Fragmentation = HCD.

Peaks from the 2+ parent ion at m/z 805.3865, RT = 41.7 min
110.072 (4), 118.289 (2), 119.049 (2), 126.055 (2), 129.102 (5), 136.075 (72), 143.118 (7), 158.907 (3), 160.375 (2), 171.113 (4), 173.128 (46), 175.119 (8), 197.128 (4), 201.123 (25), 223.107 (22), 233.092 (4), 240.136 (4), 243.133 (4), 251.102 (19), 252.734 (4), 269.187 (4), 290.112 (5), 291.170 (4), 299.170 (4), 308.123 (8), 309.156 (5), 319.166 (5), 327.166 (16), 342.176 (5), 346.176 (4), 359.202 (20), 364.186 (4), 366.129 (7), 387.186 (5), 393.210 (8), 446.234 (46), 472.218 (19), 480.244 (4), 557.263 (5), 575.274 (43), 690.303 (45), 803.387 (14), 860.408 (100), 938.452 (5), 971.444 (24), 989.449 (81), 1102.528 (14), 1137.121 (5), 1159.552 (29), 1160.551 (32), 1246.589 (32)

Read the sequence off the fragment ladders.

At charge 2+, a precursor m/z of 805.3865 gives a neutral mass of 1608.758 Da.

y ions, from the C-terminus, starting at water plus a proton (19.018):
y1 175.119: +156.101 = R
y3 359.202: +184.083 = perhaps P + S (order unknown)
y4 446.234: +87.032 = S
y5 575.274: +129.040 = E
y6 690.303: +115.029 = D
y7 803.387: +113.084 = L/I
y8 860.408: +57.021 = G
y9 989.449: +129.041 = E
y10 1102.528: +113.079 = L/I
y11 1159.552: +57.024 = G
y12 1246.589: +87.037 = S
From the final y ion to the full peptide (MH+): 363.18 = residues not identified by this step

b ions, from the N-terminus, starting at a proton (1.007):
b2 201.123: +200.116 = perhaps L/I + S, or T + V (order unknown)
b3 364.186: +163.063 = Y

Reading, N- to C-terminus: (200.116 Da)YSGLEGLDES(184.083 Da)R (unresolved stretches are given as masses). Leu and Ile weigh the same, so both are written L.

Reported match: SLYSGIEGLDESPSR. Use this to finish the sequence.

SL weighs 200.116, for the gap of 200.116.
PS weighs 184.085, for the gap of 184.083.
Total: 1608.763 Da calculated, 1608.758 Da from the precursor.

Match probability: 99%
Annotated peaks: immonium Y 136.075, int. GI-CO 143.118, int. GI 171.113, a2 173.128, y1 175.119, b2 201.123, int. YS-CO 223.107, int. YS-H2O 233.092, int. IE 243.133, int. YS 251.102, int. YSG-H2O 290.112, int. YSG 308.123, y3-NH3 342.176, b3-H2O 346.176, y3 359.202, b3 364.186, int. SGIE 387.186, y4 446.234, y5-H2O 557.263, y5 575.274, y6 690.303, y7 803.387, y8 860.408, y9-H2O 971.444, y9 989.449, y10 1102.528, y11 1159.552, y11 M+1 1160.551, y12 1246.589